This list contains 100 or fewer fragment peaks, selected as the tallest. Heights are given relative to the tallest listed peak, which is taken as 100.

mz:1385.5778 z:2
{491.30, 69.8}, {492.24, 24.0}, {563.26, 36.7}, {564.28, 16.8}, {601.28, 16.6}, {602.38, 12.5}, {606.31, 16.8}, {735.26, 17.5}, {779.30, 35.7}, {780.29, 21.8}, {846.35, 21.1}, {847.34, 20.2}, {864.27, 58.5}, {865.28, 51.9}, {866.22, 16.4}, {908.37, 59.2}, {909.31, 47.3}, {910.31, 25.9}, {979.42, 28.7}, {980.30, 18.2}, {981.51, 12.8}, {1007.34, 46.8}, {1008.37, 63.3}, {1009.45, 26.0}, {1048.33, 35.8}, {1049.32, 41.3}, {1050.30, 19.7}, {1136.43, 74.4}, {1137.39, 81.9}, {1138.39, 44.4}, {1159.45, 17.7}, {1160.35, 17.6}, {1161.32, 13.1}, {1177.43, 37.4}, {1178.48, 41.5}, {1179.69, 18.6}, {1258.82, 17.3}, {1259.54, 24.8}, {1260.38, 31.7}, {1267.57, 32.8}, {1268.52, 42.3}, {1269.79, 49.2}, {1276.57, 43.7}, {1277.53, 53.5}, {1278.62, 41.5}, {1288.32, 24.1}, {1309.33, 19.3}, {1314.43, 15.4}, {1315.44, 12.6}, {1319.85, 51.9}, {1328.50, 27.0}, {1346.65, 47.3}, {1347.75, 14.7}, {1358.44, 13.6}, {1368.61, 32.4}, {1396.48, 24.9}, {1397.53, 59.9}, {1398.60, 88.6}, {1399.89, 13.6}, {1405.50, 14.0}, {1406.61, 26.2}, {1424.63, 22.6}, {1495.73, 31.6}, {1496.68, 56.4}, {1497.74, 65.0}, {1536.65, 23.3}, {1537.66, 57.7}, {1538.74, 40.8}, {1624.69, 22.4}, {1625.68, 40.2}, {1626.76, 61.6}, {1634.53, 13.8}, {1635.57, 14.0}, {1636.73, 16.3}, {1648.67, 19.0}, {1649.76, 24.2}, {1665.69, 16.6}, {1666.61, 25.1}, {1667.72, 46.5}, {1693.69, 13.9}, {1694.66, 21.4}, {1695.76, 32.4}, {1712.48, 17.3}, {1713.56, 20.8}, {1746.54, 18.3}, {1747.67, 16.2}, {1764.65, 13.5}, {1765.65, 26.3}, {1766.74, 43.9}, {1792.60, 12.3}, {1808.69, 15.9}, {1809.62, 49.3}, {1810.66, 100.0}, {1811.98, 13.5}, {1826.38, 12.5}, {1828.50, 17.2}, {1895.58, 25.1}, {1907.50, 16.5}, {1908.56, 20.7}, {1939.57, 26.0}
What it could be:
  (+229.16)-FGESEEVEMEVES(+79.97)DEEDDK(+229.16) | 0.99
Monoisotopic mass: 2769.1505 Da; Intensity explained: 29%; Cleavages seen: 13 of 18; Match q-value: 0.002; Neutral mass: 2769.141 Da; Order taken from the database: F1-E3, S4-E5, S13-D14, D18-K19
Peak annotations: y2 (491.30); y3 (606.31); y4 (735.26); y5 (864.27); y11 (1634.53); b3 (563.26); b5 (779.30); b6 (908.37); b7 (1007.34); b8 (1136.43); b9 (1267.57); b10 (1396.48); b11 (1495.73); b12 (1624.69); y5-H2O (846.35); y7-H3PO4 (1048.33); y8-H3PO4 (1177.43); y9-H3PO4 (1276.57); y10-H3PO4 (1405.50); y11-H3PO4 (1536.65); y12-H3PO4 (1665.69); y12-NH3 (1746.54); y13-H3PO4 (1764.65); b13-H3PO4 (1693.69); b14-H3PO4 (1808.69); y6 or a7 (979.42); y2 13C (492.24); b3 13C (564.28); b5 13C (780.29); y11 13C (1635.57); y12-NH3 13C (1747.67)

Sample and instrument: The origin of the sample is Homo sapiens. Sample conditions: strain: HEK293T; material: cells; extract: phosphopeptide enrichment (Fe-NTA); fraction: 2. Proteins were digested with trypsin. Instrument = Orbitrap Fusion Lumos; fragmentation = CID. Expect fragment mass errors of up to 0.5 m/z.